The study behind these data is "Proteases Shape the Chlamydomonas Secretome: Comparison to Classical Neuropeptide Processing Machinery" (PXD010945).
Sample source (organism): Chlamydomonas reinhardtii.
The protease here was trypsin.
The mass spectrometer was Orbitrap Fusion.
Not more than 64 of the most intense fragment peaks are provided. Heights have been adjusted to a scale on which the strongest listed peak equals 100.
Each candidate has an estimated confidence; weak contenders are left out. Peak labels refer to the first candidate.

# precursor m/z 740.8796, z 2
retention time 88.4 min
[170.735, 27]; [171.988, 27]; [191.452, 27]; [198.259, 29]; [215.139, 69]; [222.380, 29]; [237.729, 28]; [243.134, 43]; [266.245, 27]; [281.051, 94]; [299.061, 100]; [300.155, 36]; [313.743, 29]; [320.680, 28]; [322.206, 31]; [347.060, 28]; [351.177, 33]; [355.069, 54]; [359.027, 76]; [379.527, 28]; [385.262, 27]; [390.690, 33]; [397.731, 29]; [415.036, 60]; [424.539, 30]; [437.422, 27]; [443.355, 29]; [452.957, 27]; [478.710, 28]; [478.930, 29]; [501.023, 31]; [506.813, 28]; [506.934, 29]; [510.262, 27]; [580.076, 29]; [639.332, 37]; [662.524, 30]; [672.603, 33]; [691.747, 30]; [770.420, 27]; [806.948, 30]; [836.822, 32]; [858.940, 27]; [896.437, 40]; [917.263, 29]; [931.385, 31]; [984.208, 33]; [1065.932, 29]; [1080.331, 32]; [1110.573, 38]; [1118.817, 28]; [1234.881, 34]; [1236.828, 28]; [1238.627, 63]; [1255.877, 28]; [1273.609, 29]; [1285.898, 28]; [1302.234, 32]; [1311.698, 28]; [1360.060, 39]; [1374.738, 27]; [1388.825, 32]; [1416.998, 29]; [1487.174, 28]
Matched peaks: [(215.139, "a2"), (243.134, "b2"), (300.155, "b3"), (639.332, "y5"), (896.437, "y7"), (1110.573, "y9"), (1238.627, "y11")]
Likeliest peptide: LEGATLEQYLSEK 90%
Mods: none
Chemical formula: C65H105N15O24
Monoisotopic mass: 1479.7457 Da
Precursor error: -0.7 ppm
Intensity explained: 15%
From protein: Eukaryotic translation initiation factor 3 subunit K (CHLRE_12g515650v5, A8JHW7)
Residues: 155-167
Order not shown by the fragments: L1-E2, T5-L6, E7-Q8, Y9-K13